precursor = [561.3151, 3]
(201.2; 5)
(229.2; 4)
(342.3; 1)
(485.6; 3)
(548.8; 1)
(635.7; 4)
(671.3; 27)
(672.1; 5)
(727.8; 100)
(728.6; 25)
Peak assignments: 635.7: y11++, 727.8: y13++ +IA, 485.6: y13+++, 229.2: b2 +DI, 342.3: b3 +I, 201.2: a2, 671.3: y12++ or b6-NH3
Candidates:
1. DIIAQFALQEVGHLK, 60%

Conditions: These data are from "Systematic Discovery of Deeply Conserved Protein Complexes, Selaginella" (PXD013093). Sampled organism(s): Selaginella moellendorffii. The sample: run type: fraction series; material: green tissue; extract: native protein extract, size exclusion chromatography; fraction: SEC fraction 23. The protein sample was treated with trypsin for digestion. MS instrument: Orbitrap Fusion Lumos. The fragment scans are low resolution (about ±0.5 m/z).